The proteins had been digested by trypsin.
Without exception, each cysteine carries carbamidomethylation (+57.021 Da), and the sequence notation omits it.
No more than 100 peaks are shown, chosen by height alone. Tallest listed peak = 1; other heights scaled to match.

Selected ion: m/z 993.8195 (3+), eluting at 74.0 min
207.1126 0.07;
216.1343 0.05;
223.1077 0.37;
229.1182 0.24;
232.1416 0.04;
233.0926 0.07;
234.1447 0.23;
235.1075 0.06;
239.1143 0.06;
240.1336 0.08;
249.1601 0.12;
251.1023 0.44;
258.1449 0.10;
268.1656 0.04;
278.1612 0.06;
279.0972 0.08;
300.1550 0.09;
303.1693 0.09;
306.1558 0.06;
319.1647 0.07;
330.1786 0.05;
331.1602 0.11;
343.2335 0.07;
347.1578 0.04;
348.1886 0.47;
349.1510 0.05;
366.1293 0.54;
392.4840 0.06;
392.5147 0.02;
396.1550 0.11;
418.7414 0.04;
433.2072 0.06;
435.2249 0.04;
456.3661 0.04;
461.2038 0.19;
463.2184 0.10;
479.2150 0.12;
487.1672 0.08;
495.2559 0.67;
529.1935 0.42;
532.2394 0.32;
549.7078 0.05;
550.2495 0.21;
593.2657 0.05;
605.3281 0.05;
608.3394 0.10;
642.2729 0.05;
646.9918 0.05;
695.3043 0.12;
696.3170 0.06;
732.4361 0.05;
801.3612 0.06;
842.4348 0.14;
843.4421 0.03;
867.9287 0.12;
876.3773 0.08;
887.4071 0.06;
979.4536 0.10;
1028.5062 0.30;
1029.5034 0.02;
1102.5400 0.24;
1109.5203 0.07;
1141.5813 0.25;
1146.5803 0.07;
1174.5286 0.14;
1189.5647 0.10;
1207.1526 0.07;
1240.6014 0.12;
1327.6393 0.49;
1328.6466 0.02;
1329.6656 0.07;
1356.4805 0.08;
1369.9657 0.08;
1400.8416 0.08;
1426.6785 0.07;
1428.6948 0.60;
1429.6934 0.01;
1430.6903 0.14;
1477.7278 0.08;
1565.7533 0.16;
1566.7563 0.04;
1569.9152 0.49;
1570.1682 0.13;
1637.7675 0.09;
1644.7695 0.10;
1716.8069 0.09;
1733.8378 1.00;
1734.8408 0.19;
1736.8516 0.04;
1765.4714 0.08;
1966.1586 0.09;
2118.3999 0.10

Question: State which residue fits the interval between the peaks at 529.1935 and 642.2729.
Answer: The gap equals 113.0794 and corresponds to leucine or isoleucine (L/I), which has a residue mass of 113.0841.

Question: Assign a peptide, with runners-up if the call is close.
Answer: YSYDLAYISGLPAHTGELGESFIFNSK
Estimated probability: 99%
Could also be: none

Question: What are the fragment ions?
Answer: 234.14 (y2 +SK) | 348.19 (y3 +N) | 495.26 (y4 +F) | 608.34 (y5 +I) | 842.43 (y7 +SF) | 1028.51 (y9 +GE) | 1141.58 (y10 +L) | 1327.64 (y12 +GE) | 1428.69 (y13 +T) | 1565.75 (y14 +H) | 1733.84 (y16 +PA) | 251.10 (b2 +YS) | 529.19 (b4 +YD) | 642.27 (b5 +L) | 876.38 (b7 +AY) | 216.13 (y2-18) | 330.18 (y3-18) | 331.16 (y3-17) | 1716.81 (y16-17) | 233.09 (b2-18) | 396.16 (b3-18) | 695.30 (b6-18) | 223.11 (a2) | 207.11 (AY-28 internal) | 229.12 (DL internal) | 235.11 (AY internal) | 239.11 (HT internal) | 240.13 (ISG-18 internal) | 258.14 (ISG internal) | 268.17 (GLP internal) | 279.10 (YD internal) | 300.16 (DLA internal) | 306.16 (PAH internal) | 349.15 (FNS internal) | 366.13 (SYD internal) | 435.22 (AYIS internal) | 463.22 (YDLA internal) | 479.22 (SYDL internal) | 593.27 (PAHTGE internal) | 843.44 (y7 iso1) | 1029.50 (y9 iso1) | 1328.65 (y12 iso1) | 1429.69 (y13 iso1) | 1566.76 (y14 iso1) | 1734.84 (y16 iso1)

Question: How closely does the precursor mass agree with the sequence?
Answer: Computed m/z 993.8185, giving +1.0 ppm error.